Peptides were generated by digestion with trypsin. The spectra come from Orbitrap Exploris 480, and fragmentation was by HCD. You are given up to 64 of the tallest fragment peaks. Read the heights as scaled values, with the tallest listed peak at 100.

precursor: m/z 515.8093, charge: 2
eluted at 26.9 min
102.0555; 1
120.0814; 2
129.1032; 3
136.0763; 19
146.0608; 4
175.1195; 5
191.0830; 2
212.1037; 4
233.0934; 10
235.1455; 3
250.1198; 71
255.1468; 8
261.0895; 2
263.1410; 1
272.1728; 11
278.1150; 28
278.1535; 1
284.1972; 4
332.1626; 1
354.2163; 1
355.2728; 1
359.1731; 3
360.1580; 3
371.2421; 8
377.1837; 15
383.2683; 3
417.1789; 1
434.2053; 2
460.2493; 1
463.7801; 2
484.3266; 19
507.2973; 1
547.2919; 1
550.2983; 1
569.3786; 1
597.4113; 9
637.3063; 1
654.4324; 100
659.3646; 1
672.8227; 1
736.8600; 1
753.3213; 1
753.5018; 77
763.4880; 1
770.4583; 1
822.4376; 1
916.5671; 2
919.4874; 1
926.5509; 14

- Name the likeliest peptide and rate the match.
  NYVGLLVPR (prob. 0.99)

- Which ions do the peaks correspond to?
  136.0763 -> imm Y, 175.1195 -> y1, 235.1455 -> int. YV-CO, 250.1198 -> a2, 255.1468 -> y2-NH3, 261.0895 -> b2-NH3, 263.1410 -> int. YV, 272.1728 -> y2, 278.1150 -> b2, 284.1972 -> int. GLL, 354.2163 -> y3-NH3, 359.1731 -> b3-H2O, 360.1580 -> b3-NH3, 371.2421 -> y3, 377.1837 -> b3, 383.2683 -> int. VGLL, 417.1789 -> b4-NH3, 434.2053 -> b4, 484.3266 -> y4, 507.2973 -> precursor-NH3(2+), 547.2919 -> b5, 597.4113 -> y5, 654.4324 -> y6, 753.5018 -> y7, 916.5671 -> y8